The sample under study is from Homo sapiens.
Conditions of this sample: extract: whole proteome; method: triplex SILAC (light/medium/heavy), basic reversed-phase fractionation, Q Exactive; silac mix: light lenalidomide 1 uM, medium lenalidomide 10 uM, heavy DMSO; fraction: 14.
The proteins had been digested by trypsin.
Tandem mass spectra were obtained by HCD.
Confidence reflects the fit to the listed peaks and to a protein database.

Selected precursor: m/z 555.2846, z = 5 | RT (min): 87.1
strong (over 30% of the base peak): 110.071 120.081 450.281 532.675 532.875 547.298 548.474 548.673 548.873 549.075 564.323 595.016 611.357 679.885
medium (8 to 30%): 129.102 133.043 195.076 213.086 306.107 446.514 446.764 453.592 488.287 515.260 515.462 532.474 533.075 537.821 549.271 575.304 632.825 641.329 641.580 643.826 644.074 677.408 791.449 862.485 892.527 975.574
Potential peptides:
1. NPDMEKDC(+57.02)PTIIHFVLANINFRK (confidence 90%)
Modifications: carbamidomethylation on C8; Molecular formula: C123H194N34O35S2; Calculated monoisotopic mass: 2771.3887 Da; Mass error: -0.8 ppm; Matched intensity: 66%; Bond coverage: 11 of 22; Taxon: Homo sapiens; Order not fixed by the main ion series: P2-C8, P9-I12, F21-K23
Interpreted peaks: 110.071 Imm-H; 120.081 Imm-F; 129.102 y1-H2O+; 133.043 Imm-C(cam); 195.076 b2-NH3+; 213.086 internal-PD; 450.281 y3+; 453.592 y11+++; 488.287 y8++; 532.474 y22^5; 532.675 y22^5 iso1; 532.875 y22^5 iso2; 533.075 y22^5 iso3; 537.821 y9++; 547.298 y4-NH3+; 564.323 y4+; 595.016 y15+++; 611.357 y10++; 677.408 y5+; 679.885 y11++; 791.449 y6+; 862.485 y7+; 975.574 y8+